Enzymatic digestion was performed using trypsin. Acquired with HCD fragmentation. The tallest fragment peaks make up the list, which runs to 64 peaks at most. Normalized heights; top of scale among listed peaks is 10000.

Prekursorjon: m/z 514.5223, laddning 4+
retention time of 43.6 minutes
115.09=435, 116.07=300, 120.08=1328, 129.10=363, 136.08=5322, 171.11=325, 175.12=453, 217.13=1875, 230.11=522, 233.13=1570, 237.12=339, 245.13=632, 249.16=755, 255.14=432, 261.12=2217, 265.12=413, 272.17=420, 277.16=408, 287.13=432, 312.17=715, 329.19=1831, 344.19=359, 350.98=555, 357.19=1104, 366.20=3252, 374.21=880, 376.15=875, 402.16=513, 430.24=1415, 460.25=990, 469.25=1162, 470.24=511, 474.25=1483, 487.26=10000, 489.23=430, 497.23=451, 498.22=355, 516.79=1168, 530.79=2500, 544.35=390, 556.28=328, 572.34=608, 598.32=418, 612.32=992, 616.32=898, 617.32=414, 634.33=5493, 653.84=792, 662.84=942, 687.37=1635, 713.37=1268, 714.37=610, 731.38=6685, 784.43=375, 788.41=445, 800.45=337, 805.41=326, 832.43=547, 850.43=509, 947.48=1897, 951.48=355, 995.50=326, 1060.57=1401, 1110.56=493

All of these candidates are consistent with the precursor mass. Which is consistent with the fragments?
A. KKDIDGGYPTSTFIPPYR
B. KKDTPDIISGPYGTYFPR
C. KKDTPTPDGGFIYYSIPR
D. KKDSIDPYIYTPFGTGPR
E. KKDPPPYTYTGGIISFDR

(D)

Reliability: 99%
Fragment annotation:
120.08,immonium F
129.10,b2++
136.08,immonium Y
175.12,y1
217.13,internal-PF-CO
233.13,internal-PY-CO
237.12,internal-YT-CO
245.13,internal-PF
249.16,internal-YI-CO
255.14,y2-NH3
261.12,internal-PY
265.12,internal-YT
272.17,y2
277.16,internal-YI
312.17,y3-NH3
329.19,y3
344.19,b6++
357.19,y7-H2O++
366.20,y7++
374.21,internal-PYI
376.15,internal-DPY
430.24,y4
469.25,y5-H2O
470.24,y5-NH3
474.25,b8++
487.26,y5
489.23,internal-IDPY
530.79,b9++
544.35,a5
572.34,b5
612.32,b10++
616.32,y6-H2O
634.33,y6
653.84,b11-H2O++
662.84,b11++
687.37,b6
713.37,y7-H2O
731.38,y7
784.43,b7
832.43,y8
947.48,b8
995.50,y9
1060.57,b9